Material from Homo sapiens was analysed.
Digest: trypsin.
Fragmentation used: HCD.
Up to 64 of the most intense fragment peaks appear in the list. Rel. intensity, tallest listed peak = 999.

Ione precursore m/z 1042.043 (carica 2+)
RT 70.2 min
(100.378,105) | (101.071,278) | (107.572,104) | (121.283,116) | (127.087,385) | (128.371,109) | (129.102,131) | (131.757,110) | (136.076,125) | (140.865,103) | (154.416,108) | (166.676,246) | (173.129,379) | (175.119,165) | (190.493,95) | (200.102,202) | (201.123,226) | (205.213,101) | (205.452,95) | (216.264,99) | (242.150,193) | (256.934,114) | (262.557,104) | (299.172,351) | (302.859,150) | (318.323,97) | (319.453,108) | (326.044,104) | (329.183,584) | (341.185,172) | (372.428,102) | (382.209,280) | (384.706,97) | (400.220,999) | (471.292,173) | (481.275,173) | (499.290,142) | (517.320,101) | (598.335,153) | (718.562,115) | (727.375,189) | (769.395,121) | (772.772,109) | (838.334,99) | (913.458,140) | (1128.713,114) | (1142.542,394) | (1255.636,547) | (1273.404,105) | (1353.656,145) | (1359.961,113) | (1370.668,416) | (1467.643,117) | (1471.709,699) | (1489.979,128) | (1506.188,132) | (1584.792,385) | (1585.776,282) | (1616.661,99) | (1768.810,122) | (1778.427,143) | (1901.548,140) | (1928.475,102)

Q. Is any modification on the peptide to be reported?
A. Modified: yes (deamidation on N8).

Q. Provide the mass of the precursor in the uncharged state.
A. Neutral mass: 2082.071 Da; formula: (m/z − 1.00728) × 2.

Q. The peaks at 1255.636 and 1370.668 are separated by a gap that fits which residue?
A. Measured gap 115.032 versus residue mass 115.027: a match to asparagine (N) with deamidation.

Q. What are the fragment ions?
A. 175.119: y1 +R, 598.335: y4 +YLF, 727.375: y5 +E, 1142.542: y9, 1255.636: y10 +L, 1370.668: y11 +N(deam), 1471.709: y12 +T, 1584.792: y13 +I, 201.123: b2 +SL, 329.183: b3 +Q, 400.220: b4 +A, 499.290: b5 +V, 382.209: b4-18, 481.275: b5-18, 173.129: a2, 471.292: a5, 200.102: int. QA, 242.150: int. LQ, 299.172: int. QAV, 101.071: Q immonium, 136.076: Y immonium

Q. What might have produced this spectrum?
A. SLQAVITN(deam)LTQGEEYLFR
Probability: 0.99

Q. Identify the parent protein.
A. Titin (TTN, Q8WZ42), residues 24112 to 24129.

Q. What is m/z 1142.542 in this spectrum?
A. Ion: y9. m/z: 1142.542. Corresponds to the last 9 residues (TQGEEYLFR), charge 1+.